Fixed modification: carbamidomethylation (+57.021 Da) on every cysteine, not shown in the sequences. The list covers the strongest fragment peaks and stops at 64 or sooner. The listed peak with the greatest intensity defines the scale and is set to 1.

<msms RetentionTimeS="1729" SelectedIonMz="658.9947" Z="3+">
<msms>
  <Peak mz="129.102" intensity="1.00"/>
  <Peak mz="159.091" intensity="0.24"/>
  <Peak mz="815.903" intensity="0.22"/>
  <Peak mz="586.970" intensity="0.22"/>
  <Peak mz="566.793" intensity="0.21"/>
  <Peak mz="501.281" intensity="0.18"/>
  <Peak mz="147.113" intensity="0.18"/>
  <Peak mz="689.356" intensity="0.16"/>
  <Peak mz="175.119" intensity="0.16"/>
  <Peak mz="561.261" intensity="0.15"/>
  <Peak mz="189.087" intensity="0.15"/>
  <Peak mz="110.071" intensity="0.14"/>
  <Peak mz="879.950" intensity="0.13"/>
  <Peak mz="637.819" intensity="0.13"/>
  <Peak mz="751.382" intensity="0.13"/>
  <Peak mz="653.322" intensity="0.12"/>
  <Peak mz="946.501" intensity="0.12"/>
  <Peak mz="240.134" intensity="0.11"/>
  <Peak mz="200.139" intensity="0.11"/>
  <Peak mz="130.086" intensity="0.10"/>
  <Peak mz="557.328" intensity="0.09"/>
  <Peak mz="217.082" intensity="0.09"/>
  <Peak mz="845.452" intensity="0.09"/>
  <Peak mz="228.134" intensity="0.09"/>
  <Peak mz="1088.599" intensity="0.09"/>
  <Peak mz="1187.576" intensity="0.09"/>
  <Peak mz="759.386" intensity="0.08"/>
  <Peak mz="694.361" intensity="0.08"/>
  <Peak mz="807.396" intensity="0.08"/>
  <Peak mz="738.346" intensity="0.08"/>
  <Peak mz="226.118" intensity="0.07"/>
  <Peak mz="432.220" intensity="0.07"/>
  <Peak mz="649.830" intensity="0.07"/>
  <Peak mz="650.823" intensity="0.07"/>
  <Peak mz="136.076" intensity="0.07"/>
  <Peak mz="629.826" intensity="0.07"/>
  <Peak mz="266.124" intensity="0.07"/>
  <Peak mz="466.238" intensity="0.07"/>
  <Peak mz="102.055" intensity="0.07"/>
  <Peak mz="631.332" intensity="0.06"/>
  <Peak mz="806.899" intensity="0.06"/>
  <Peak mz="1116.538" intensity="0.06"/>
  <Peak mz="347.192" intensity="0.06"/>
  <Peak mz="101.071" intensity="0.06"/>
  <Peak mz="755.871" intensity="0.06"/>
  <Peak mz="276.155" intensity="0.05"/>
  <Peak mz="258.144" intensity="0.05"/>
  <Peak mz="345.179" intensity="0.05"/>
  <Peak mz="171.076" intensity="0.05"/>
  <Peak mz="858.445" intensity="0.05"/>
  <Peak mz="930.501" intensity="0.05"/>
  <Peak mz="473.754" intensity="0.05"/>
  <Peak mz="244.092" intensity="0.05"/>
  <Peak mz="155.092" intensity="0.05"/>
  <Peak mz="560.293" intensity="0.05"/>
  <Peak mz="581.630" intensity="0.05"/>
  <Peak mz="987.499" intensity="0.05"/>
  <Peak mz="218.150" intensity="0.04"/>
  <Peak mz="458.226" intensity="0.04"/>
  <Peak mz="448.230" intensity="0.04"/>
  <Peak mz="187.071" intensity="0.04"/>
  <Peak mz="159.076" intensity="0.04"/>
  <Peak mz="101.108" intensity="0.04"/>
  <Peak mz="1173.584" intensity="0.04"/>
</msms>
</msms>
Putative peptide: SEKENLTNELQKEQER
Confidence in the match: 99%
Other possibilities: nothing close
Formula: C80H135N25O33
Monoisotopic mass: 1973.9654 Da
Share of listed intensity explained: 34%
Bonds covered: 11 of 15
Organism: Homo sapiens
Measured neutral mass: 1973.962 Da
Residues whose order the peaks leave open: S1-E2, N8-E9, L10-Q11, Q14-E15
Ions assigned:
- y1, 175.119
- y3, 432.220
- y4, 561.261
- y5, 689.356
- y7, 930.501
- y9, 1173.584
- y10^2+, 637.819
- y11^2+, 694.361
- y12^2+, 751.382
- y13^2+, 815.903
- y14^2+, 879.950
- y14^3+, 586.970
- b2, 217.082
- b3, 345.179
- y13-H2O^2+, 806.899
- y13-NH3^2+, 807.396
- a2, 189.087
- precursor-NH3^3+, 653.322
- immonium Q, 101.071
- immonium K, 101.108
- immonium E, 102.055
Likely also present: KAEEVQAWAQR (2+, m/z 658.34): b2 200.139, b4 458.226, y4 560.293, y5 631.332, y6 759.386, y8 987.499, y9 1116.538, y10 1187.576

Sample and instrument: The sample was sourced from Homo sapiens. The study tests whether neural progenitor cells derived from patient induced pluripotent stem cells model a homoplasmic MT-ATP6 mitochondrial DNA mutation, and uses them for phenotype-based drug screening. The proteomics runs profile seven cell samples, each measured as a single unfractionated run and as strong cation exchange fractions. Conditions of this sample: method: strong cation exchange fractionation; extract: strong cation exchange peptide fraction; fraction: SCX fraction 5. Digestion of the proteins employed trypsin. The spectra were recorded with HCD fragmentation.